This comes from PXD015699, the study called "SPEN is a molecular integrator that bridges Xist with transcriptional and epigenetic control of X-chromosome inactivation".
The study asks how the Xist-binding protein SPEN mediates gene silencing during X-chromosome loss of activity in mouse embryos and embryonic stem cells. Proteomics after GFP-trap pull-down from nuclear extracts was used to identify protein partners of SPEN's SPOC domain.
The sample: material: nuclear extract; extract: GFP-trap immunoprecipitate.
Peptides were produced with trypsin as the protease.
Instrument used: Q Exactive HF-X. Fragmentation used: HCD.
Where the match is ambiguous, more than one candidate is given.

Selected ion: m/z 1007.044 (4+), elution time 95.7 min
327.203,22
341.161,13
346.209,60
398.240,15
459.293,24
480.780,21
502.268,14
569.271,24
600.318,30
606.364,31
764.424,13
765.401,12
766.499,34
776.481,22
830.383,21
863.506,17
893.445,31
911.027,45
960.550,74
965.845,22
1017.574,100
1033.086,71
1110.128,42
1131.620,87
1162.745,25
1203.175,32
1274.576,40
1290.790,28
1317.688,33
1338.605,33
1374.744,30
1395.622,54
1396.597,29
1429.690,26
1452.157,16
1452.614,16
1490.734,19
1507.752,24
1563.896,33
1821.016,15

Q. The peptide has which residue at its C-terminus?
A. That is lysine (K).

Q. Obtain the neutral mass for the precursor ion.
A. The calculation (m/z − 1.00728) × 4 returns 4024.147 Da.

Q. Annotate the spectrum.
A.
m/z 327.203: b3
m/z 341.161: internal-PGW
m/z 346.209: y4
m/z 398.240: b4
m/z 459.293: y5
m/z 480.780: y10^2
m/z 502.268: internal-KEPF
m/z 569.271: internal-PGWID
m/z 606.364: y6
m/z 766.499: b7
m/z 776.481: y8
m/z 863.506: y9
m/z 911.027: b17^2
m/z 960.550: y10
m/z 1017.574: y11
m/z 1033.086: b19^2
m/z 1110.128: b21^2
m/z 1131.620: y12
m/z 1162.745: b11
m/z 1203.175: b22^2
m/z 1290.790: b13
m/z 1490.734: y15-NH3
m/z 1507.752: y15
m/z 1563.896: b15
m/z 1821.016: b17

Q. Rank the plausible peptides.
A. LNVAIVRPSIVGASWKEPFPGWIDNFNGPSGLFIAAGK
Certainty: 0.99

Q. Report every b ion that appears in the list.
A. b3, b4, b7, b11, b13, b15, b17, b19, b21 and b22.

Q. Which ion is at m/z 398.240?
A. The signal at m/z 398.240 is annotated b4: the first 4 residues (LNVA), charge 1+.

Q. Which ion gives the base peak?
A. The signal at m/z 1017.574 is annotated y11: the last 11 residues (GPSGLFIAAGK), charge 1+.